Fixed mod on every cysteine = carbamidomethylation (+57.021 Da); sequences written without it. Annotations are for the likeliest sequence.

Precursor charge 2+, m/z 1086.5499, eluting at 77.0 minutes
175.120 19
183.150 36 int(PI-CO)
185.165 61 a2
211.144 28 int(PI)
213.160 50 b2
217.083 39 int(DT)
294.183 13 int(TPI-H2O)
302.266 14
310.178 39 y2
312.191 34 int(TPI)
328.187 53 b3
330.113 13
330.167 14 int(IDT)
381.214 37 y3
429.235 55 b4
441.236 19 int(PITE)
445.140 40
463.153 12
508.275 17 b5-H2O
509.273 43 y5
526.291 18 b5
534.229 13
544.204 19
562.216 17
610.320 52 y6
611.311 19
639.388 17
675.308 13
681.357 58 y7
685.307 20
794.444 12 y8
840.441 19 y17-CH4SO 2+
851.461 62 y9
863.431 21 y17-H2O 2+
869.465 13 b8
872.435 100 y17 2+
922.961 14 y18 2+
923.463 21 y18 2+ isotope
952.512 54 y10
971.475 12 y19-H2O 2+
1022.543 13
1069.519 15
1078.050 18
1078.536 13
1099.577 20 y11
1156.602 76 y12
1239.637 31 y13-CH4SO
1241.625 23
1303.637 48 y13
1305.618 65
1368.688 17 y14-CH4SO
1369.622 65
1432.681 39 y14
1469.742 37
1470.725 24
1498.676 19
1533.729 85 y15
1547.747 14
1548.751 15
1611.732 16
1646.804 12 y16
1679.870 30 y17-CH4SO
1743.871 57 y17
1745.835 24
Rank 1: VIDTPITEM[+15.9949]GFTGLATGAAYK (0.99)
Chemical formula: C97H154N22O32S | Precursor mass error: +1.5 ppm | Explained intensity: 71% | Protein: Pyruvate dehydrogenase E1 component subunit beta (PDH, D8LIJ4) | Organism: Ectocarpus siliculosus | Precursor neutral mass: 2171.085 Da

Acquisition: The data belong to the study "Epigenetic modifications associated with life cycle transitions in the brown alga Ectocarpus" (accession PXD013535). The sample is from Ectocarpus siliculosus. The sample: strain: Ec32; material: histones from isolated nuclei; extract: acid-extracted histones, SDS-PAGE gel band, protease digest. Peptides were generated by digestion with trypsin. The instrument was Q Exactive HF-X, and the fragmentation method was HCD.